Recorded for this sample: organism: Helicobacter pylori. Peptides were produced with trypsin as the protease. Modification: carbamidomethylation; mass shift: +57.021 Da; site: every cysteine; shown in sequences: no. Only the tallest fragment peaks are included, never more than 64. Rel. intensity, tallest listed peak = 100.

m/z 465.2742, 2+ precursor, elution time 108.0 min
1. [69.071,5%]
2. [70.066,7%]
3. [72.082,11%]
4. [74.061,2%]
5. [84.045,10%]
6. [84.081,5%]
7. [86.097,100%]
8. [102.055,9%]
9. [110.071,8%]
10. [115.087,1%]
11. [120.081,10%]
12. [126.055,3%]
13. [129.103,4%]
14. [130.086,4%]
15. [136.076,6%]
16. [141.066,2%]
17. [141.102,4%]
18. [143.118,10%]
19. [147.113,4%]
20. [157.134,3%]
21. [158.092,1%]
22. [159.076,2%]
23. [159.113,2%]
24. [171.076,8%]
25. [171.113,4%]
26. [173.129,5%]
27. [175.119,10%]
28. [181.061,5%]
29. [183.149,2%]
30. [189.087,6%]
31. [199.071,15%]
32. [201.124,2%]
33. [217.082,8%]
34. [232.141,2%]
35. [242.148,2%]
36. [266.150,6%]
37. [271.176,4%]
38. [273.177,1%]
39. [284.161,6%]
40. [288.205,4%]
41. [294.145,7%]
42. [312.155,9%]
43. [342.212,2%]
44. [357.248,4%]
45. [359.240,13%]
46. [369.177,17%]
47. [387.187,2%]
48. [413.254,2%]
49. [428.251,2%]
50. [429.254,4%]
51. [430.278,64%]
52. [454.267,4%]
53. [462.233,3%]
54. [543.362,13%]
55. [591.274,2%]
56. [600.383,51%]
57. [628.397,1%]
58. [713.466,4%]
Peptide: ESIGIAALR [99%]
Elemental formula: C40H72N12O13; Monoisotopic mass: 928.5342 Da; Error: -0.4 ppm; Share of listed intensity explained: 73%; Cleavages seen: 7 of 8; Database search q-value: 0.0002; Taxon: Helicobacter pylori; Observed mass: 928.534 Da
Peaks accounted for: 175.119 = y1 | 288.205 = y2 | 359.240 = y3 | 430.278 = y4 | 543.362 = y5 | 600.383 = y6 | 713.466 = y7 | 217.082 = b2 | 387.187 = b4 | 158.092 = y1-NH3 | 271.176 = y2-NH3 | 342.212 = y3-NH3 | 413.254 = y4-NH3 | 199.071 = b2-H2O | 312.155 = b3-H2O | 369.177 = b4-H2O | 102.055 = a1 | 189.087 = a2 | 143.118 = internal-IG-CO | 171.113 = internal-IG | 173.129 = internal-SI-CO | 201.124 = internal-SI | 242.148 = internal-GIA | 84.045 = imm. E-H2O | 86.097 = imm. L/I